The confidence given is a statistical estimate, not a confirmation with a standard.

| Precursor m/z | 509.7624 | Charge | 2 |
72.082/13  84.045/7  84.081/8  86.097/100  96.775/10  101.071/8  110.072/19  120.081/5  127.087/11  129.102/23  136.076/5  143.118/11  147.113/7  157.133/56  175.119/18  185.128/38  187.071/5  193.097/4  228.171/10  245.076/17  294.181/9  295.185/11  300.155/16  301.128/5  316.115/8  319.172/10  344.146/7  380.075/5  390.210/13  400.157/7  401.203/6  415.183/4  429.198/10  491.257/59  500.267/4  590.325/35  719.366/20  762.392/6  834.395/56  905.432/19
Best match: LADEVTAGSR [99%]
PTMs: none | Elemental formula: C41H71N13O17 | Monoisotopic mass: 1017.5091 Da | Precursor mass error: +1.1 ppm | Matched intensity: 75% | Bonds covered: 8 of 9 | Stretches of unproven order: G8-S9
Peak identities: 86.097 immonium L/I; 491.257 y5; 834.395 y8; 157.133 a2; 185.128 b2; 590.325 y6; 719.366 y7; 905.432 y9; 175.119 y1; 245.076 internal DE; 300.155 b3; 390.210 y4; 72.082 immonium V; 319.172 y3; 429.198 b4; 316.115 internal ADE; 344.146 internal DEV; 84.045 immonium E-H2O; 401.203 a4; 187.071 internal AD; 415.183 internal ADEV

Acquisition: Recorded for this sample: organism: Synechococcus; treatment: cyanophage infection. Proteolysis was carried out with trypsin. The peptide ions were fragmented by HCD; the mass spectrometer was Q Exactive.